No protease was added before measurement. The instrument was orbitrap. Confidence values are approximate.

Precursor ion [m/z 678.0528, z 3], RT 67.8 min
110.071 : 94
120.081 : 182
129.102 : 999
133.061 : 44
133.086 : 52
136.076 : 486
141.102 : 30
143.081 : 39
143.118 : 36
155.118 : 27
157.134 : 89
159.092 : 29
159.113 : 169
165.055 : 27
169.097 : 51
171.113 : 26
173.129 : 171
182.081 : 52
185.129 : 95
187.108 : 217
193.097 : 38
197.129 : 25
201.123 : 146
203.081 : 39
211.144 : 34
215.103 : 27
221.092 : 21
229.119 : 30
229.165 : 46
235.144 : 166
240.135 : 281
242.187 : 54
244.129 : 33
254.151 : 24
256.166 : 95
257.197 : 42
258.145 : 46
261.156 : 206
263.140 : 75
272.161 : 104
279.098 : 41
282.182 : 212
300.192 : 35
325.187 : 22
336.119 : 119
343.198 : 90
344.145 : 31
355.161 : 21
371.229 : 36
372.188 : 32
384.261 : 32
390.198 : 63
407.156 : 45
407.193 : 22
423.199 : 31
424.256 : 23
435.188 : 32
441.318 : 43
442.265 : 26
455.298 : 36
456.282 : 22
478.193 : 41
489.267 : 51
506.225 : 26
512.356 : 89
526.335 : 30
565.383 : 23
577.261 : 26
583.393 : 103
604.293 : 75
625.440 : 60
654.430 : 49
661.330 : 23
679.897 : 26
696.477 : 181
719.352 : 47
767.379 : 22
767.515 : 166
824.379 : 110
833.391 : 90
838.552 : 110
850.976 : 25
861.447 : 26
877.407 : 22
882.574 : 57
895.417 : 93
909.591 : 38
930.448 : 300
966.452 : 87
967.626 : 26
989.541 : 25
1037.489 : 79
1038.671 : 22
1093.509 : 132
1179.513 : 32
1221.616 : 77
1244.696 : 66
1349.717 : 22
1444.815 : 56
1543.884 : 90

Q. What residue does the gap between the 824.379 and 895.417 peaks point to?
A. The observed gap, 71.038, agrees with the residue mass of alanine (A), 71.037.

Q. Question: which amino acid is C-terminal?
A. Asparagine, written N.

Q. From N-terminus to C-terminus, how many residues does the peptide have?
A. 20 amino acid residues.

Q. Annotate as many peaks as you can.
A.
y1 +N: 133.061
y2 +K: 261.156
y3 +E: 390.198
y4 +V: 489.267
y5 +D: 604.293
y7 +GY: 824.379
y8 +A: 895.417
y9 +A: 966.452
y10 +A: 1037.489
y12 +AL: 1221.616
y13 +K: 1349.717
b2 +VS: 187.108
b3 +L: 300.192
b4 +A: 371.229
b5 +A: 442.265
b9: 882.574
b16: 1543.884
y2-NH3: 244.129
y3-H2O: 372.188
y8-H2O: 877.407
b2-H2O: 169.097
b3-H2O: 282.182
b5-H2O: 424.256
a2: 159.113
int. SLA-H2O: 254.151
int. LAA: 256.166
int. SLA: 272.161
int. GYD: 336.119
int. SLAA: 343.198
int. DVE: 344.145
int. AALK: 384.261
int. AGYD: 407.156
int. GYDV: 435.188
int. ALKK: 441.318
immonium Y: 136.076

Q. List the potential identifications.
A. VSLAALKKALAAAGYDVEKN
P(correct): 99%
Alternative assignments: none found

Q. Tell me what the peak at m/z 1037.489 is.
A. m/z 1037.489 represents y10, namely the last 10 residues (AAAGYDVEKN), charge 1+.

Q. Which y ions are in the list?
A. y1, y2, y3, y4, y5, y7, y8, y9, y10, y12 and y13.

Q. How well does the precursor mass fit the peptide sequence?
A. Error +0.1 ppm vs. calculated m/z 678.0528.